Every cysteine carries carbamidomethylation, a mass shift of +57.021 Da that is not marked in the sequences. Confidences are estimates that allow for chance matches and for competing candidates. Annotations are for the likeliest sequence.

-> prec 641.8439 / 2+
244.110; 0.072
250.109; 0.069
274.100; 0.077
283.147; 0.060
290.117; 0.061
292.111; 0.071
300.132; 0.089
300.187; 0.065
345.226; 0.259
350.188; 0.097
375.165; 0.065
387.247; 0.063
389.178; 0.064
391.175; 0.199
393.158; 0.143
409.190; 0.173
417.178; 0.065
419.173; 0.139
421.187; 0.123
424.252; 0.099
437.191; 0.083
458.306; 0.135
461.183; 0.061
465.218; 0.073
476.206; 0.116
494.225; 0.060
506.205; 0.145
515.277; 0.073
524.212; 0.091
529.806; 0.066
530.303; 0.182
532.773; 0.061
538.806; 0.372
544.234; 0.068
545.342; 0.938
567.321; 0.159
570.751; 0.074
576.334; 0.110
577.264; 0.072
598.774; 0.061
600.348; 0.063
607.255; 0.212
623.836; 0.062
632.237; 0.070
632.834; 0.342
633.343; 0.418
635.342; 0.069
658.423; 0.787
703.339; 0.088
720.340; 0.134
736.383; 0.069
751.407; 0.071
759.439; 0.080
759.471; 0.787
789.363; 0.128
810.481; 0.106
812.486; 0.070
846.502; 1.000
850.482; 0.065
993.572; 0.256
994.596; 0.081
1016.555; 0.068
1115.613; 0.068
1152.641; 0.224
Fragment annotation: 345.226: y3, 458.306: y4, 545.342: y5, 658.423: y6, 759.471: y7, 846.502: y8, 993.572: y9, 576.334: y11++, 290.117: b3, 437.191: b4, 524.212: b5, 538.806: y10-H2O++, 567.321: y11-H2O++, 419.173: b4-H2O, 506.205: b5-H2O, 607.255: b6-H2O, 720.340: b7-H2O, 409.190: a4, 632.834: p-H2O++, 633.343: p-NH3++
Top candidate: MGTFSTISIIGR
Posterior probability: 99%
Alternative assignments: nothing close
Modified residues: none
Calculated mass: 1281.6751 Da
Precursor mass error: -1.4 ppm
Bond coverage: 8 of 11
Taxon: Caulobacter vibrioides
Precursor neutral mass: 1281.673 Da
Order taken from the database: G2-T3, I10-R12

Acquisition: Biological source: Caulobacter vibrioides NA1000. The sample: strain: NA1000; medium: PYE. Proteins were cut into peptides with trypsin. Mass spectrometer used: timsTOF Pro.